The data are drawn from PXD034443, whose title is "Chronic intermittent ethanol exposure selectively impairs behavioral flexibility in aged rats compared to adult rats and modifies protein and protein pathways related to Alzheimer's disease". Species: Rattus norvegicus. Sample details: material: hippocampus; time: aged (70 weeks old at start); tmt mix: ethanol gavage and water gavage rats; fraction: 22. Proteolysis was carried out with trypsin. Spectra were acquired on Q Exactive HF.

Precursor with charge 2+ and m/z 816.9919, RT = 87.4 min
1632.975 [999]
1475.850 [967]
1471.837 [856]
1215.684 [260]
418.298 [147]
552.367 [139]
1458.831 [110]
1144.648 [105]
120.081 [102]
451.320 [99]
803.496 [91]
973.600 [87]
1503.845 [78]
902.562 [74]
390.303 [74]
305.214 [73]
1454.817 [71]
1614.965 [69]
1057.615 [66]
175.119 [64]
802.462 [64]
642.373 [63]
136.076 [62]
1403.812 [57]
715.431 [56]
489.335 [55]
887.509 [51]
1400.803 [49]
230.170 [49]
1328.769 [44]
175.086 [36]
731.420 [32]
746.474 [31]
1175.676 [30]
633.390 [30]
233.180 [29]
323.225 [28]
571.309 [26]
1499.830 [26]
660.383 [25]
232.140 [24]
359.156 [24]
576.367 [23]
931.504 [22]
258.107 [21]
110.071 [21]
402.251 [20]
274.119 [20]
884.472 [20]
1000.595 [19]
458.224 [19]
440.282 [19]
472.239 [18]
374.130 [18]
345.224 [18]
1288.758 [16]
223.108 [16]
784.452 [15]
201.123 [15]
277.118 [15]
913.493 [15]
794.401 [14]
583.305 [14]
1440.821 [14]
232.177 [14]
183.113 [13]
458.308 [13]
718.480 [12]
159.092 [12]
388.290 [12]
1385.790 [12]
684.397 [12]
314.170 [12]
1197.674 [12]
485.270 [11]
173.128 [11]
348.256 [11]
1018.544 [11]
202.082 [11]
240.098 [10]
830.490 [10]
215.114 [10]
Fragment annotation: {"y1 +R": 175.12, "y2 +G": 232.14, "y3 +I": 345.22, "y4 +I": 458.31, "y5 +W[Oxidation]": 660.38, "y6 +A": 731.42, "y7 +V": 830.49, "y8 +G": 887.51, "y9 +L": 1000.60, "y10 +G": 1057.62, "y11 +S": 1144.65, "y12 +A": 1215.68, "b1 +[TMTpro]-I": 418.30, "b2 +A": 489.34, "b3 +S": 576.37, "b4 +G": 633.39, "b5 +L": 746.47, "b6 +G": 803.50, "b7 +V": 902.56, "b8 +A": 973.60, "b9 +W[Oxidation]": 1175.68, "b10 +I": 1288.76, "y2-NH3": 215.11, "y12-H2O": 1197.67, "a1": 390.30, "a5": 718.48, "p": 1632.98, "imm(W)": 159.09, "cleaved tag": 305.21}
Leading candidate: [TMTpro]-IASGLGVAW[Oxidation]IIGR (0.90)
Modifications: a TMTpro tag on the N-terminus and oxidation on W9 | Elemental formula: C69[13C]7H126N18[15N]2O19 | Calculated mass: 1631.9684 Da | Explained intensity: 41% | Bonds covered: 12 of 12 | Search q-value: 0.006 | Order not fixed by the main ion series: none